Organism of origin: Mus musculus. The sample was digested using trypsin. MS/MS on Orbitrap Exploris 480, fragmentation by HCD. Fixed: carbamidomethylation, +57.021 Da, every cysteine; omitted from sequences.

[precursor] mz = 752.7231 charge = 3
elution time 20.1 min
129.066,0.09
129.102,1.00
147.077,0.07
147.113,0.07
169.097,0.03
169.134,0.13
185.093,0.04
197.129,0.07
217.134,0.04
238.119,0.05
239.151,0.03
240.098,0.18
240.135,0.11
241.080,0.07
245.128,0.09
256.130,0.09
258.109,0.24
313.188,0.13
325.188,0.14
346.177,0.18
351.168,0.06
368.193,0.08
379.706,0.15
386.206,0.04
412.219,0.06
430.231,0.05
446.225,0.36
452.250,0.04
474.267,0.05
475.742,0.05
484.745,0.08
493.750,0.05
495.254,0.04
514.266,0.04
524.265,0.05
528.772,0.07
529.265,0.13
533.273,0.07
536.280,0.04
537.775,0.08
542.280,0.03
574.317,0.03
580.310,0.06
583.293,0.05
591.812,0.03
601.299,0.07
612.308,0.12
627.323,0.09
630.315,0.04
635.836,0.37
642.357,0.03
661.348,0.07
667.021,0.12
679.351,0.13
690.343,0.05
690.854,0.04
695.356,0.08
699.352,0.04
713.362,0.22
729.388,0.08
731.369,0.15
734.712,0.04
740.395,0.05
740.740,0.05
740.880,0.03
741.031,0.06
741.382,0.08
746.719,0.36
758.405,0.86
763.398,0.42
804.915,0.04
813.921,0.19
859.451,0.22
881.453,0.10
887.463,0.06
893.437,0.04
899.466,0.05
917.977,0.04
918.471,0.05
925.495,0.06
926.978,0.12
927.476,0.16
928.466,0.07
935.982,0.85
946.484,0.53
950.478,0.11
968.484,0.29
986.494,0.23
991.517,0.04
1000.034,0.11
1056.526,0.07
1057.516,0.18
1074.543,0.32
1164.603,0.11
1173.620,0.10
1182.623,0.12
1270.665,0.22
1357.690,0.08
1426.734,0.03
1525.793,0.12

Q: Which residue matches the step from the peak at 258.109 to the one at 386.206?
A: Observed 128.097, residue mass 128.095, matched to lysine (K).

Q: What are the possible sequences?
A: EQKPFTPASPVQSTPSKPSDK
Estimated probability: 0.99

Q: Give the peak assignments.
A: 129.102 (y1-H2O), 147.113 (y1), 169.097 (internal PA), 169.134 (internal PV-CO), 185.093 (b3-NH3²⁺), 197.129 (internal PV), 217.134 (internal PF-CO), 238.119 (internal PAS-H2O), 240.098 (b2-H2O), 241.080 (b2-NH3), 245.128 (internal PF), 256.130 (internal PAS), 258.109 (b2), 313.188 (internal PSK), 325.188 (internal PVQ), 346.177 (internal PFT), 368.193 (b3-H2O), 379.706 (y7²⁺), 386.206 (b3), 412.219 (internal SPVQ), 430.231 (y8²⁺), 446.225 (y4), 452.250 (internal PASPV), 484.745 (b9-H2O²⁺), 493.750 (b9²⁺), 514.266 (internal PFTPA), 528.772 (y10-H2O²⁺), 529.265 (y10-NH3²⁺), 533.273 (b10-H2O²⁺), 537.775 (y10²⁺), 542.280 (b10²⁺), 574.317 (y5), 580.310 (internal PASPVQ), 583.293 (b11-NH3²⁺), 591.812 (b11²⁺), 601.299 (internal PFTPAS), 612.308 (b5-H2O), 627.323 (y12-NH3²⁺), 635.836 (y12²⁺), 661.348 (y6), 667.021 (y19³⁺), 679.351 (y13²⁺), 690.343 (b13-H2O²⁺), 699.352 (b13²⁺), 713.362 (b6-H2O), 731.369 (b6), 740.395 (y7-H2O), 740.880 (b14-H2O²⁺), 741.382 (y7-NH3), 746.719 (precursor-H2O³⁺), 758.405 (y7), 763.398 (y15²⁺), 804.915 (y16-H2O²⁺), 813.921 (y16²⁺), 859.451 (y8), 881.453 (b8-H2O), 887.463 (y17²⁺), 899.466 (b8), 926.978 (y18-H2O²⁺), 927.476 (y18-NH3²⁺), 928.466 (y9-H2O), 935.982 (y18²⁺), 946.484 (y9), 968.484 (b9-H2O), 986.494 (b9), 991.517 (y19-NH3²⁺), 1000.034 (y19²⁺), 1056.526 (y10-H2O), 1057.516 (y10-NH3), 1074.543 (y10), 1164.603 (b11-H2O), 1173.620 (y11), 1182.623 (b11), 1270.665 (y12), 1357.690 (y13), 1525.793 (y15)